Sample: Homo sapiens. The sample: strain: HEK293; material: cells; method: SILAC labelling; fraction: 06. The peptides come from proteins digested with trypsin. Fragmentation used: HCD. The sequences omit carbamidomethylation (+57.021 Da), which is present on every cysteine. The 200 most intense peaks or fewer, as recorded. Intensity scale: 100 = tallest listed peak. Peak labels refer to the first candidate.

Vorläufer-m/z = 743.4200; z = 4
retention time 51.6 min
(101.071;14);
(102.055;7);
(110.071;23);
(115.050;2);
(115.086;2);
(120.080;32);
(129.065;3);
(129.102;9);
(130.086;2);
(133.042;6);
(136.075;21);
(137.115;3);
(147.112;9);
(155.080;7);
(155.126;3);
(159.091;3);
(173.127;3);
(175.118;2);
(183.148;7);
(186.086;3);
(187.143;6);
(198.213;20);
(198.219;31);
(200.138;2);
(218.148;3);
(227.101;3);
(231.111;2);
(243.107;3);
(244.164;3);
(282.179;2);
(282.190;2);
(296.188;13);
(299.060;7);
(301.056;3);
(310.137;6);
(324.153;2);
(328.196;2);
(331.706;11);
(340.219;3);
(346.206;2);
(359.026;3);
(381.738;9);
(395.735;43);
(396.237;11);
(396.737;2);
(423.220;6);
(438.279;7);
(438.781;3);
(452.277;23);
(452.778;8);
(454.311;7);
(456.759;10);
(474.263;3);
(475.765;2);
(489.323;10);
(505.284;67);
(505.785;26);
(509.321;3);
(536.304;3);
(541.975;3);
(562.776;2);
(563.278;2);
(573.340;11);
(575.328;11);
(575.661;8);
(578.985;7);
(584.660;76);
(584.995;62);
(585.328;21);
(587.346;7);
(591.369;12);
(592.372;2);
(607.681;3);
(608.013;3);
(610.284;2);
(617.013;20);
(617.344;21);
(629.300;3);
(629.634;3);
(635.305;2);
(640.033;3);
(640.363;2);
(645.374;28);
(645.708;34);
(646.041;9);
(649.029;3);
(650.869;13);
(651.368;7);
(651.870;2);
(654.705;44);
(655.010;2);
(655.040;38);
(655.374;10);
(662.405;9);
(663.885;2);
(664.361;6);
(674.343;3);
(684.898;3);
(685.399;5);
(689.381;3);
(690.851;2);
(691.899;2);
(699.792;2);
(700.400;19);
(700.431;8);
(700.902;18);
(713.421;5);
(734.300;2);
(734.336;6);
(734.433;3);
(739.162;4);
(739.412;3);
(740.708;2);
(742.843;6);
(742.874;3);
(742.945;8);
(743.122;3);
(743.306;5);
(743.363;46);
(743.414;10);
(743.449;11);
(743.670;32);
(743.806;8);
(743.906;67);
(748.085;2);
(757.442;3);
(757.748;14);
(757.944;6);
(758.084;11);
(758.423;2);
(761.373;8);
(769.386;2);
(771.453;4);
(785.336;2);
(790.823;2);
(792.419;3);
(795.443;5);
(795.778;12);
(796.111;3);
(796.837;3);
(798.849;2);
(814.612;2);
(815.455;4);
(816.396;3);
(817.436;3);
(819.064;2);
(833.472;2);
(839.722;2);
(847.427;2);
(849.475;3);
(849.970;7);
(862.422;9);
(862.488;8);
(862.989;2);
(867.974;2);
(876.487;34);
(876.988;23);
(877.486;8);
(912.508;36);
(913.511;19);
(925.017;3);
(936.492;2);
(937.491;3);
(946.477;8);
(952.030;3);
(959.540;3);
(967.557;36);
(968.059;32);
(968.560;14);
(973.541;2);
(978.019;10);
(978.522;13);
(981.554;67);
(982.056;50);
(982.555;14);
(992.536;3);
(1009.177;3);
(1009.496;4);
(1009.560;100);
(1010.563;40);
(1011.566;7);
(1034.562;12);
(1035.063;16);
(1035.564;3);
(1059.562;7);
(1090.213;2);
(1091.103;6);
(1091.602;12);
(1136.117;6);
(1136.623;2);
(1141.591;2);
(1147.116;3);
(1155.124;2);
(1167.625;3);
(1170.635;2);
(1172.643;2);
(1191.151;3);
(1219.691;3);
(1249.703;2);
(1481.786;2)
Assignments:
y9	1009.560
b15^3	584.660
b17^2	981.554
y9^2	505.284
b15^3 13C	584.995
b17^2 13C	982.056
b17^3	654.705
b7^2	395.735
y9 13C	1010.563
b17^3 13C	655.040
y8	912.508
b15^2	876.487
precursor^4 13C	743.670
b6-NH3	645.374
y9^2 13C	505.785
imm(H)	110.071
b8^2	452.277
b15^2 13C	876.988
b15^3 13C2	585.328
b16^3 13C	617.344
b16^3	617.013
y8 13C	913.511
y18^2 13C	1035.063
b20^3	757.748
imm(Q)	101.071
b17^2 13C2	982.555
b5^2	296.188
y17^2 13C	978.522
b5	591.369
y19^2 13C	1091.602
b21^3 13C	795.778
y18^2	1034.562
b7^2 13C	396.237
b20^3 13C	758.084
b10^2	573.340
b6^2	331.706
y17^2	978.019
y8^2	456.759
b17^3 13C2	655.374
precursor^4	743.414
b6	662.405
y1-H2O	129.102
y1	147.112
b8^2 13C	452.778
b15^2 13C2	877.486
y6	700.431
y9 13C2	1011.566
b4	454.311
y5	587.346
imm(E)	102.055
internal PPD	310.137
internal LPPD	423.220
y19^2	1091.103
b20^2	1136.117
internal PPDLLQ	664.361
b21^3	795.443
precursor-NH3^4	739.162
y7	815.455
internal GQ	186.086
b14^3	541.975
y2	218.148
y11	1219.691
b21^3 13C2	796.111
b16^2	925.017
y4	474.263
y18^2 13C2	1035.564
y9-NH3	992.536
y15^2	849.475
internal PPDLL	536.304
precursor-NH3^4 13C	739.412
b15-NH3^2	867.974
b20^2 13C	1136.623
y2-H2O	200.138
b5 13C	592.372
y3	346.206
b7^2 13C2	396.737
y20^2	1155.124
y1-NH3	130.086
b20^3 13C2	758.423
y3-H2O	328.196
Suggested sequence: RIIAHAQLLEQHRGQPLPPDLLQQAK (prob. 99%)
Modified residues: none | Monoisotopic mass: 2969.6675 Da | Explained intensity: 62% | Source protein: Multifunctional protein CAD (CAD, P27708) | Location: 842-867 | Order not fixed by the main ion series: R1-A4, H12-G14